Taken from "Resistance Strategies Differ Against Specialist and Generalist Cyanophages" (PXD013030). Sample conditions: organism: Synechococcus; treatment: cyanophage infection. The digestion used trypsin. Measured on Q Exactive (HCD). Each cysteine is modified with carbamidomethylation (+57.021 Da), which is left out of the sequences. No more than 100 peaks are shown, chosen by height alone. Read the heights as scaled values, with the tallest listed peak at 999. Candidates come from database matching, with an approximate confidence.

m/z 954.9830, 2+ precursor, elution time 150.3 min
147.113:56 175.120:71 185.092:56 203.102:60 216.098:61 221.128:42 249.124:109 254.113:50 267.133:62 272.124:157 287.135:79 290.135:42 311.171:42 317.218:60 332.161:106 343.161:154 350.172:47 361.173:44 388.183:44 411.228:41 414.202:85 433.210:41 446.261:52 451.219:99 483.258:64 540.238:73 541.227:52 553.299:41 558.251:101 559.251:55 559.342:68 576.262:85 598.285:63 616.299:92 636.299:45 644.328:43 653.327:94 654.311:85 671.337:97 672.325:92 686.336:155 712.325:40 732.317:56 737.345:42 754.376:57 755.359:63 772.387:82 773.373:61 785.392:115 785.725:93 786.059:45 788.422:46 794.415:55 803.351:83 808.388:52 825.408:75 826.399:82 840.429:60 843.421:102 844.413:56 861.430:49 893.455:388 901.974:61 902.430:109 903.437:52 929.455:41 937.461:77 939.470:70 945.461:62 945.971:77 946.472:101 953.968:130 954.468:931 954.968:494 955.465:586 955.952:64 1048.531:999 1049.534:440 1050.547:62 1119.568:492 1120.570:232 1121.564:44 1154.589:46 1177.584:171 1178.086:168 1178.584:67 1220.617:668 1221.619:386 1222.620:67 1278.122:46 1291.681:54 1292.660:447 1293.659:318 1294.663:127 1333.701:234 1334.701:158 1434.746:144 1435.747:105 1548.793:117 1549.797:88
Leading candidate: STTANTLTAPYNDLEAVK 99%
PTMs: none | Monoisotopic mass: 1907.9476 Da | Intensity explained: 47% | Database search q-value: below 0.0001 | Precursor neutral mass: 1907.951 Da
Fragment assignments:
147.11: y1
185.09: internal TT-H2O
203.10: internal TT
216.10: internal NT
272.12: b3-H2O
287.14: internal TAN
290.14: b3
317.22: y3
332.16: internal APY
343.16: b4-H2O
361.17: b4
388.18: internal TTAN
433.21: internal TAPY
446.26: y4
558.25: b6-H2O
559.25: b6-H2O isotope
559.34: y5
576.26: b6
671.34: b7-H2O
672.33: b7-NH3
732.32: internal PYNDLE
772.39: b8-H2O
773.37: b8-NH3
788.42: y7
843.42: b9-H2O
844.41: b9-NH3
861.43: b9
946.47: precursor-NH3++
1048.53: y9
1049.53: y9 isotope
1119.57: y10
1120.57: y10 isotope
1121.56: y10 2nd isotope
1220.62: y11
1221.62: y11 isotope
1222.62: y11 2nd isotope
1333.70: y12
1334.70: y12 isotope
1434.75: y13
1435.75: y13 isotope
1548.79: y14
1549.80: y14 isotope